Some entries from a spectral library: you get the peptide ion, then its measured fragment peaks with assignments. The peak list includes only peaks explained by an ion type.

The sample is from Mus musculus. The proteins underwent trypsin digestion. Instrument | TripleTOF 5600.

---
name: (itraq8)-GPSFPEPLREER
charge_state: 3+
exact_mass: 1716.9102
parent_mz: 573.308
peaks:
  - [112.085, 165, "immonium R-17"]
  - [158.092, 145, "y1-17"]
  - [304.161, 671, "y2"]
  - [362.234, 759, "b1"]
  - [391.713, 140, "y6-17^2+"]
  - [433.204, 212, "y3"]
  - [518.323, 193, "a3"]
  - [546.317, 411, "b3"]
  - [625.326, 320, "int. PLREE"]
  - [675.380, 251, "b4-18"]
  - [685.356, 234, "y5-17"]
  - [693.383, 376, "b4"]
  - [772.405, 164, "b11^2+"]
  - [799.440, 498, "y6"]
  - [1008.510, 1000, "y8-17"]
ID confidence: 0.99

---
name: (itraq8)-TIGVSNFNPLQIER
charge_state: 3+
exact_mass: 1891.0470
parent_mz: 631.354
peaks:
  - [158.092, 259, "y1-17"]
  - [175.119, 1000, "y1"]
  - [304.162, 245, "y2"]
  - [406.254, 389, "b1"]
  - [417.244, 216, "y3"]
  - [519.343, 375, "b2"]
  - [545.305, 362, "y4"]
  - [548.375, 198, "a3"]
  - [576.360, 537, "b3"]
  - [675.443, 186, "b4"]
  - [737.421, 286, "y6-18"]
  - [755.433, 964, "y6"]
  - [869.471, 292, "y7"]
ID confidence: 0.99